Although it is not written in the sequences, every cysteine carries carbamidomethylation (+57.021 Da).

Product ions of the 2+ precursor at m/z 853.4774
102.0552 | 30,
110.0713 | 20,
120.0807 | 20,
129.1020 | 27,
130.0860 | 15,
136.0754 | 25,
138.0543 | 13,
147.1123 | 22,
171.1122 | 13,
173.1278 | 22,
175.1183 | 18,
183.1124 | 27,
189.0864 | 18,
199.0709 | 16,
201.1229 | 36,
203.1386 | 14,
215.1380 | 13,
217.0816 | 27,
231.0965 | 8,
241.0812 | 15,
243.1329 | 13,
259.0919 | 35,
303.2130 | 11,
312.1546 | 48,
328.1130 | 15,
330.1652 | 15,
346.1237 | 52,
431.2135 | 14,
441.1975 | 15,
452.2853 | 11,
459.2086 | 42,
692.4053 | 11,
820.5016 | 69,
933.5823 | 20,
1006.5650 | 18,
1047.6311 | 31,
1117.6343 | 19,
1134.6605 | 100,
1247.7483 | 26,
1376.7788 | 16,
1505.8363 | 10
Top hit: LSEEISNLGFSLLRK
Confidence: almost certain
Alternatives: none
Mods: none; Cleavages seen: 9 of 14; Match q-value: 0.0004; Source protein: Serpin family A member 10 (SERPINA10, A0A5F5Q4D2); Position in protein: 107-121; Measured neutral mass: 1704.940 Da; Residues the ladder does not order: L1-S2, G9-L13
Ions assigned: 147.11 is y1; 303.21 is y2; 820.50 is y7; 933.58 is y8; 1047.63 is y9; 1134.66 is y10; 1247.75 is y11; 1376.78 is y12; 1505.84 is y13; 201.12 is b2; 330.17 is b3; 459.21 is b4; 129.10 is y1-H2O; 130.09 is y1-NH3; 1117.63 is y10-NH3; 183.11 is b2-H2O; 312.15 is b3-H2O; 441.20 is b4-H2O; 173.13 is a2; 431.21 is a4; 171.11 is internal-LG; 189.09 is internal-SE-CO; 199.07 is internal-SE-H2O; 215.14 is internal-EI-CO; 217.08 is internal-SE; 231.10 is internal-EE-CO; 241.08 is internal-EE-H2O; 243.13 is internal-EI; 259.09 is internal-EE; 328.11 is internal-SEE-H2O; 346.12 is internal-SEE; 102.06 is imm(E); 120.08 is imm(F)

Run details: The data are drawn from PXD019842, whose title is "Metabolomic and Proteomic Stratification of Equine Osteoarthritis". The sample material stems from Equus caballus. Sample conditions: material: synovial fluid; extract: ProteoMiner depleted. Proteins were digested with trypsin. The measurements were made on Q Exactive.